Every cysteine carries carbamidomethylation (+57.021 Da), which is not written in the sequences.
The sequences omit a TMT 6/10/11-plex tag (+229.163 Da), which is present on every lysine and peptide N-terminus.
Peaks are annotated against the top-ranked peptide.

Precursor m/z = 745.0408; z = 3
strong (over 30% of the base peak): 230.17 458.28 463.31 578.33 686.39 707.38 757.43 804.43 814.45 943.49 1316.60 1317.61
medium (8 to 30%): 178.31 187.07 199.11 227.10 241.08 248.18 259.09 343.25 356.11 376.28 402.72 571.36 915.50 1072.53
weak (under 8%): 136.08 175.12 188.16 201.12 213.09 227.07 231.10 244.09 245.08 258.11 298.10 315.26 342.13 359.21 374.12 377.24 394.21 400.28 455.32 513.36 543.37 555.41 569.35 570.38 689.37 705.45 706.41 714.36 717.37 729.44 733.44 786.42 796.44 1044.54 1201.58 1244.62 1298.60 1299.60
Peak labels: 187.07 is int. DA | 199.11 is int. PE-CO | 227.07 is int. ED-H2O | 227.10 is int. PE | 230.17 is cleaved tag | 231.10 is int. EE-CO | 241.08 is int. EE-H2O | 244.09 is int. DAG | 245.08 is int. ED | 258.11 is int. AGE | 259.09 is int. EE | 315.26 is a1 | 342.13 is int. PED | 343.25 is b1 | 356.11 is int. EED-H2O | 374.12 is int. EED | 376.28 is y1 | 402.72 is y5 2+ | 458.28 is b2 | 463.31 is y2 | 543.37 is a3 | 571.36 is b3 | 578.33 is y3 | 686.39 is b4 | 689.37 is y4-H2O | 707.38 is y4 | 729.44 is a5 | 757.43 is b5 | 786.42 is y5-H2O | 796.44 is b6-H2O | 804.43 is y5 | 814.45 is b6 | 915.50 is a7 | 943.49 is b7 | 1044.54 is a8 | 1072.53 is b8 | 1201.58 is b9 | 1298.60 is b10-H2O | 1299.60 is b10-H2O isotope | 1316.60 is b10 | 1317.61 is b10 isotope
Best match: IDLDAGEEEDIPEDSK
Estimated probability: 0.99
Lower-ranked matches: -
Error: -2.0 ppm
Explained intensity: 90%
Backbone bonds with an ion: 15 of 15
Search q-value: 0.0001
Source protein: Sodium/glucose cotransporter 1 (Slc5a1, Q8C3K6)
Residues: 571-586
Species: Mus musculus
Measured neutral mass: 2232.101 Da
Order taken from the database: none

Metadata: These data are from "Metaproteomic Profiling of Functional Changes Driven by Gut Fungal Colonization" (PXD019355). The material is from Mus musculus. Sample conditions: material: jejunal tissue. Protease used: trypsin. Acquisition: HCD on Orbitrap Fusion Lumos.